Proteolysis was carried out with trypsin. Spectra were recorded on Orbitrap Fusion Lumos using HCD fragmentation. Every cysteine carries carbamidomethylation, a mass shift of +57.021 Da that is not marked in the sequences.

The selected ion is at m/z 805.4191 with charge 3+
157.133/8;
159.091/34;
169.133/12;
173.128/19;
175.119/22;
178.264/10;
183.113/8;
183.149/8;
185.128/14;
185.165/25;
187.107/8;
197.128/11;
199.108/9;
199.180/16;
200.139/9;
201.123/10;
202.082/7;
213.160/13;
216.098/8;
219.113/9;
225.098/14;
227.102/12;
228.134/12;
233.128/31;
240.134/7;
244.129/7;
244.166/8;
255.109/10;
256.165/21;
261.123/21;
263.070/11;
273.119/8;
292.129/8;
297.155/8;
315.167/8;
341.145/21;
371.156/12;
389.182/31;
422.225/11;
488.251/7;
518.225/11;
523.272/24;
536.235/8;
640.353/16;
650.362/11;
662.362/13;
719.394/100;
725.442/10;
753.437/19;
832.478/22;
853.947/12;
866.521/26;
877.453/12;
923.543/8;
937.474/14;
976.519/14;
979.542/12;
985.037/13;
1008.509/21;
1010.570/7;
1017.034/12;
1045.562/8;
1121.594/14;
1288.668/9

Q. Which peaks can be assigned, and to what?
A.
422.225  y4
523.272  y5
640.353  b5
719.394  y7
725.442  a6
753.437  b6
832.478  y8
866.521  b7
923.543  b8
979.542  y9
1010.570  b9
1288.668  b11

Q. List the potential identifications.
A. LRQQNLLGSYDM(ox)FLPVTSSTK
Confidence: firm, 99%

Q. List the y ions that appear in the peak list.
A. y4, y5, y7, y8 and y9.

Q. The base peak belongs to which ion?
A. That peak, m/z 719.394, is y7: the last 7 residues (PVTSSTK), charge 1+.